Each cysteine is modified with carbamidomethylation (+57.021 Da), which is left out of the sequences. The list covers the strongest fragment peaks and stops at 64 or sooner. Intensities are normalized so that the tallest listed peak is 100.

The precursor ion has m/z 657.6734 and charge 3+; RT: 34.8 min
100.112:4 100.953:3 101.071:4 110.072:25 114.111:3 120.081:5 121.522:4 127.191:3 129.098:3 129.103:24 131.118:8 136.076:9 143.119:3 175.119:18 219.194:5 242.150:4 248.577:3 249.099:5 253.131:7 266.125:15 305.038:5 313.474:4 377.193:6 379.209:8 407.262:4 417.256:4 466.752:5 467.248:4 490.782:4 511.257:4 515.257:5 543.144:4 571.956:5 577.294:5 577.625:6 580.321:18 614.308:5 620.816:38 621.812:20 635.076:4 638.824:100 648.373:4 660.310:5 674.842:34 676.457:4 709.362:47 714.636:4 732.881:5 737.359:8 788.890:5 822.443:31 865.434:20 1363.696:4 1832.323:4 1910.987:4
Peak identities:
y1	175.12
y3	417.26
y4	580.32
y5	709.36
y6	822.44
y11	1363.70
y12²⁺	732.88
y14²⁺	865.43
y14³⁺	577.29
b2	242.15
b3	379.21
b6	737.36
b9²⁺	511.26
y7-H2O²⁺	466.75
y7-NH3²⁺	467.25
Q immonium	101.07
H immonium	110.07
Y immonium	136.08
y14³⁺+i	577.63
Sequences that fit:
1. LQHQTELGNQLEYNKR | 99%
Monoisotopic mass: 1969.9970 Da
Error: +0.7 ppm
Measured neutral mass: 1969.998 Da

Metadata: The sample derives from Homo sapiens. Conditions of this sample: material: kidney tissue; method: LC-MS/MS, Q Exactive HF. Digestion was done with trypsin. Fragmentation was done with HCD.